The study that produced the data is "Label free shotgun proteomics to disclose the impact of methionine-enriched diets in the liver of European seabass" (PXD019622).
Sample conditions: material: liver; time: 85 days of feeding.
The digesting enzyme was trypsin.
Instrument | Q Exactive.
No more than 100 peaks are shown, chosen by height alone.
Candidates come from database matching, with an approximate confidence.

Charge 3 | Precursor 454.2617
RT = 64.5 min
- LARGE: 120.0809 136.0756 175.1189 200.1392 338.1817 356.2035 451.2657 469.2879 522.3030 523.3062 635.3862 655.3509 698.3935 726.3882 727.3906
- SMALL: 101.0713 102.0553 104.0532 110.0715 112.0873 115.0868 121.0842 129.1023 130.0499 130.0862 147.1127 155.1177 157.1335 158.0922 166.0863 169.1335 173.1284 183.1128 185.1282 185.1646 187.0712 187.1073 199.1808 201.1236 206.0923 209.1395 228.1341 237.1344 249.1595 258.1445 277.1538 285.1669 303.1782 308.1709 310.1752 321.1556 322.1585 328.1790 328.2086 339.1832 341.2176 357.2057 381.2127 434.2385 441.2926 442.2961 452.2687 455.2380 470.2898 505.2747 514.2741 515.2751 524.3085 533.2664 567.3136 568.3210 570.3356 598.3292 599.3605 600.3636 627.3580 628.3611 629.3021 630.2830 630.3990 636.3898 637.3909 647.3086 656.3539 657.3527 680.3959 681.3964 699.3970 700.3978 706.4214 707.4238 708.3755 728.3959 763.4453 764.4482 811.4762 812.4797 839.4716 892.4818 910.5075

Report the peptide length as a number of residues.
It has 12 residues.

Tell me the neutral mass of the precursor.
(m/z − 1.00728) × 3 = 1359.763 Da.

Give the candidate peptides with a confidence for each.
RQALEGALALYR (confidence 0.99)

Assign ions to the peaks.
522.3030 [y4], 726.3882 [b7], 655.3509 [b6], 451.2657 [y3], 698.3935 [a7], 635.3862 [y5], 175.1189 [y1], 523.3062 [y4 13C], 469.2879 [b4], 136.0756 [imm. Y], 727.3906 [b7 13C], 356.2035 [b3], 338.1817 [y2], 157.1335 [internal AL-CO], 102.0553 [imm. E], 656.3539 [b6 13C], 598.3292 [b5], 763.4453 [y7], 636.3898 [y5 13C], 321.1556 [y2-NH3], 699.3970 [a7 13C], 452.2687 [y3 13C], 627.3580 [a6], 185.1282 [internal AL], 764.4482 [y7 13C], 441.2926 [a4], 839.4716 [b8], 328.2086 [a3], 249.1595 [internal LY-CO], 470.2898 [b4 13C], 158.0922 [y1-NH3], 728.3959 [b7 13C2], 570.3356 [a5], 811.4762 [a8], 628.3611 [a6 13C], 285.1669 [b2], 101.0713 [imm. Q], 708.3755 [b7-H2O], 706.4214 [y6], 357.2057 [b3 13C], 112.0873 [imm. R-NH3], 322.1585 [y2-NH3 13C], 434.2385 [y3-NH3], 812.4797 [a8 13C], 339.1832 [y2 13C], 910.5075 [b9], 657.3527 [b6 13C2], 524.3085 [y4 13C2], 505.2747 [y4-NH3], 442.2961 [a4 13C], 328.1790 [b6^2+], 892.4818 [y8], 700.3978 [a7 13C2], 707.4238 [y6 13C], 187.0712 [internal EG], 277.1538 [internal LY], 637.3909 [y5 13C2]

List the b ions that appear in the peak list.
b2, b3, b4, b5, b6, b7, b8 and b9.